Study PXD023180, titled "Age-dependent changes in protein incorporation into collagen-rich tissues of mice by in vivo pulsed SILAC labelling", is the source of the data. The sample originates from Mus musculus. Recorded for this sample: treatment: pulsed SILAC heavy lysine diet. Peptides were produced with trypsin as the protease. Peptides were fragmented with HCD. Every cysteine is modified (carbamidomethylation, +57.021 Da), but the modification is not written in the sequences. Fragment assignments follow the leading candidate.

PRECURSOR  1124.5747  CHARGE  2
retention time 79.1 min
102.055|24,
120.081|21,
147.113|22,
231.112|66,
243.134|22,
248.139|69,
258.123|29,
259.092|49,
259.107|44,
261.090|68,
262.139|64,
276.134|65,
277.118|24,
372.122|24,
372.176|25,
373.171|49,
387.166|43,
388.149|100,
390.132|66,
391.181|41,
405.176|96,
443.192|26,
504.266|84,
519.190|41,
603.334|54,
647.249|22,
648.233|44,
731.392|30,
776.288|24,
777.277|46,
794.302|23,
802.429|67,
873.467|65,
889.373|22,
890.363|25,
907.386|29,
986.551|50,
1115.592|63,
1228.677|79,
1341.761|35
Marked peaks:
147.113,y1 +K
262.139,y2 +D
391.181,y3 +E
504.266,y4 +L
603.334,y5 +V
731.392,y6 +Q
802.429,y7 +A
873.467,y8 +A
986.551,y9 +L
1115.592,y10 +E
1228.677,y11 +L
1341.761,y12 +I
276.134,b2 +QF
405.176,b3 +E
794.302,b6 +MEE
907.386,b7 +L
373.171,y3-H2O
258.123,b2-H2O
259.107,b2-NH3
387.166,b3-H2O
388.149,b3-NH3
519.190,b4-NH3
647.249,b5-H2O
648.233,b5-NH3
776.288,b6-H2O
777.277,b6-NH3
889.373,b7-H2O
890.363,b7-NH3
248.139,a2
243.134,internal EL
259.092,internal EE
261.090,internal EM
277.118,internal FE
372.122,internal EME-H2O
372.176,internal EEL
390.132,internal EME
102.055,E immonium
120.081,F immonium
Rank 1: QFEMEELILELAAQVLEDK [high]
PTMs: none
Molecular formula: C100H162N22O34S
Monoisotopic mass: 2247.1345 Da
Intensity explained: 95%
Bonds covered: 15 of 18
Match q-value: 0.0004
Order not fixed by the main ion series: Q1-F2, M4-E6